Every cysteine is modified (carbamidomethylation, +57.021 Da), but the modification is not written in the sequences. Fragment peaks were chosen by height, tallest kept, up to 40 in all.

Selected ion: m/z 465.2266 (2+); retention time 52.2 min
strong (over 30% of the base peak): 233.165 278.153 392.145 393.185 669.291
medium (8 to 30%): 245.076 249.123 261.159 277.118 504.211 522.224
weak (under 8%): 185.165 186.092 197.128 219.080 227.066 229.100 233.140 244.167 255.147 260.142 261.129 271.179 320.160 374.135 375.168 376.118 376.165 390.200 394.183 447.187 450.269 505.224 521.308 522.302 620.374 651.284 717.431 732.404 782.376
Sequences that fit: {"FIFEDMK": "near certain"}
Mods: none
Elemental formula: C44H64N8O12S
Calculated monoisotopic mass: 928.4364 Da
Matched intensity: 91%
Bonds covered: 5 of 6
Source protein: Rab1 small GTP-binding protein (LMXM_10_1160, E9ANC6)
Position in protein: 175-181
Protein's organism: Leishmania mexicana
Measured neutral mass: 928.439 Da
Residues the ladder does not order: M6-K7
Peak identities:
ion	m/z
internal-ED-H2O	227.066
a2	233.165
internal-ED	245.076
internal-FE-CO	249.123
y2-H2O	260.142
y2-NH3	261.129
b2	261.159
internal-FE	277.118
y2	278.153
internal-FED-H2O	374.135
y3-H2O	375.168
internal-EDM	376.118
internal-IFE	390.200
internal-FED	392.145
y3	393.185
y4-H2O	504.211
y4	522.224
y5-H2O	651.284
y5	669.291
y6	782.376

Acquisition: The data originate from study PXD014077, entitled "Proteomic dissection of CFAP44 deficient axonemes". Species sampled: Leishmania mexicana MHOM/GT/2001/U1103. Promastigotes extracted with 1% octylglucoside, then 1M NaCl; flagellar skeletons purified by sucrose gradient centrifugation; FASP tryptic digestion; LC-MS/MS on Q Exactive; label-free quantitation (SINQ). Conditions of this sample: strain: MHOM/GT/2001/U1103 Cas9 T7; material: flagellar skeletons (axonemes) of promastigotes; genotype: parental (Cas9 T7); extract: detergent- and salt-insoluble flagellar skeleton fraction. Digestion of the proteins employed trypsin. Peptides were fragmented with HCD and the spectra were recorded on Q Exactive.